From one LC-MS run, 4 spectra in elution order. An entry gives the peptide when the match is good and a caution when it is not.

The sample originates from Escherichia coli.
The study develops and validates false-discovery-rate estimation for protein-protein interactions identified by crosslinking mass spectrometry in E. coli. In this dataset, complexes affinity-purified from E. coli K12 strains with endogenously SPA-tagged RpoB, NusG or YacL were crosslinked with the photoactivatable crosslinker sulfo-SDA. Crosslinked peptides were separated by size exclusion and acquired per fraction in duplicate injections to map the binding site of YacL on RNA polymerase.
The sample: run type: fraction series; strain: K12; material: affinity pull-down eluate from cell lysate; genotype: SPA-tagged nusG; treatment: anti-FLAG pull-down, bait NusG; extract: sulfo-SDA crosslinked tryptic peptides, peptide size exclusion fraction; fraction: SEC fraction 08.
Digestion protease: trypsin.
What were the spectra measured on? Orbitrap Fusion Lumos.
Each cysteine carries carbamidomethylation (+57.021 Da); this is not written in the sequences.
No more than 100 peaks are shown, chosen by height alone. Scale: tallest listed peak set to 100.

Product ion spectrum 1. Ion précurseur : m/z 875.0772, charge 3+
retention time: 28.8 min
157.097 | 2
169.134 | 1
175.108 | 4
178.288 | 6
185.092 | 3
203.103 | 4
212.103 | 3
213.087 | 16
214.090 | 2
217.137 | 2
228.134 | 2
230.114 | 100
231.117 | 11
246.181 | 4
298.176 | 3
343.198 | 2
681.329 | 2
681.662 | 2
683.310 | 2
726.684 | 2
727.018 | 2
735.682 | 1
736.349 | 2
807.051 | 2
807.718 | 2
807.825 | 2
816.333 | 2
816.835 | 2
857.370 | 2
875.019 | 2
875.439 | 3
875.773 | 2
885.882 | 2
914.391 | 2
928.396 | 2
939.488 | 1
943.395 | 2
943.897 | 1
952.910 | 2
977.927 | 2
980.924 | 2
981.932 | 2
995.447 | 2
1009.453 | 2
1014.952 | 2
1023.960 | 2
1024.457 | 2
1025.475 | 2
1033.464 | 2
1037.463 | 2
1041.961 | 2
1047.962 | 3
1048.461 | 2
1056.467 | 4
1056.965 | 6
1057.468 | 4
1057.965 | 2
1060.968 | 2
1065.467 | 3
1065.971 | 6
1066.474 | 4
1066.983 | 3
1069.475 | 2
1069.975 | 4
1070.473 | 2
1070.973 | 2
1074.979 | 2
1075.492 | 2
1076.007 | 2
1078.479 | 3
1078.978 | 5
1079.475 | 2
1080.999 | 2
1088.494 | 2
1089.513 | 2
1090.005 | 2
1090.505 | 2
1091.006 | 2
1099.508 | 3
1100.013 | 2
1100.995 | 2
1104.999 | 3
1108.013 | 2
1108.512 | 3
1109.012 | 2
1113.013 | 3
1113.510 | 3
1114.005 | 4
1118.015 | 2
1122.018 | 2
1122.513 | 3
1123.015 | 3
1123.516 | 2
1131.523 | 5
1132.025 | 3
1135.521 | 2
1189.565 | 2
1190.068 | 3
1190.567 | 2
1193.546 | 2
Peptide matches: {"TQAVEFNDKGDIDTPGEYFSHPR": "40%", "none of these": "60%"}
What each peak is:
212.103 → b(2)-H2O
213.087 → b(2)-NH3
214.090 → b(2)-NH3 iso1
230.114 → b(2)
231.117 → b(2) iso1
1047.962 → y(18) 2+
1048.461 → y(18) 2+ iso1
1089.513 → y(9)
1108.013 → b(20) 2+
1108.512 → b(20) 2+ iso1
1109.012 → b(20) 2+ iso2

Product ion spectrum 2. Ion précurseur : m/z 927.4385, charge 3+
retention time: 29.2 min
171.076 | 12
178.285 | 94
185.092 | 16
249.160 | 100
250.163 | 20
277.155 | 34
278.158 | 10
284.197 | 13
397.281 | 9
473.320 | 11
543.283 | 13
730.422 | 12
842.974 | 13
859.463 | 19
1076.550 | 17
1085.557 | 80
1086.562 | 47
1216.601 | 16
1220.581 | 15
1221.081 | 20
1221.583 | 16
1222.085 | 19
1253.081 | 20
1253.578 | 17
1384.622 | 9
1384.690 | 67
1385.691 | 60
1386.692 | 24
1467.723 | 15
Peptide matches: no confident match

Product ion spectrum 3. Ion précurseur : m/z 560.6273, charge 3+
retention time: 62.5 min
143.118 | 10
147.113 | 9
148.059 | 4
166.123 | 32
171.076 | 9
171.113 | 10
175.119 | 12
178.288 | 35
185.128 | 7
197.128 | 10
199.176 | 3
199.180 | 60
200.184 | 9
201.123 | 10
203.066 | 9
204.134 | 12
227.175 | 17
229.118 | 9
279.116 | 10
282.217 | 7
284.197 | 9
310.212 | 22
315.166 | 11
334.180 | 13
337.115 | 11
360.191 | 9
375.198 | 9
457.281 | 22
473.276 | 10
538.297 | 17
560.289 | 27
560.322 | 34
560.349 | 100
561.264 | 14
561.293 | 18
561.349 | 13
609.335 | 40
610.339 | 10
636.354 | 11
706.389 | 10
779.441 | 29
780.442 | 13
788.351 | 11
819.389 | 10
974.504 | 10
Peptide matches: {"LIDMGEEIGLATVYR": "90%"}
Cleavages seen: 6 of 14
Protein: Ferric uptake regulation protein (fur, P0A9B1)
Protein positions: 43-57
Residues the ladder does not order: D3-E7, G9-L10, T12-Y14
What each peak is:
175.119 → y(1)
199.180 → a(2)
200.184 → a(2) iso1
227.175 → b(2)
284.197 → IGL internal
538.297 → y(4)
609.335 → y(5)
610.339 → y(5) iso1
779.441 → y(7)
780.442 → y(7) iso1
788.351 → b(7)

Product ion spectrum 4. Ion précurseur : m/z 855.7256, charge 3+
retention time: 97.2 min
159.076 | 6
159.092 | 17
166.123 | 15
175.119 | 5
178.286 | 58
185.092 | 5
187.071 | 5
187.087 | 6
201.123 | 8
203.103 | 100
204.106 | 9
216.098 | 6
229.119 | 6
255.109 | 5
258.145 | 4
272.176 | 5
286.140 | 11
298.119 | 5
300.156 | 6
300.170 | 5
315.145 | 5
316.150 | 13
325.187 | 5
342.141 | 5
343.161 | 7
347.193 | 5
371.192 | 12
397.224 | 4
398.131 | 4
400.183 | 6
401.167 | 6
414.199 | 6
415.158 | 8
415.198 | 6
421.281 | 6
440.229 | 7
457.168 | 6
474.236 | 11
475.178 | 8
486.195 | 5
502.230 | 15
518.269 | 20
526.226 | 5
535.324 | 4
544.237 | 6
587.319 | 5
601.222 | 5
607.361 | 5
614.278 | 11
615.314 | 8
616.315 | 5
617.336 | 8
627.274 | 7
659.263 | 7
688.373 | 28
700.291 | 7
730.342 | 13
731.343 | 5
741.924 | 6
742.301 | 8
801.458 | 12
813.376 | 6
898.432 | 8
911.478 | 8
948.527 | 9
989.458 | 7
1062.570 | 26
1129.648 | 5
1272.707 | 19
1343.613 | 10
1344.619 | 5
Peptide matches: no confident match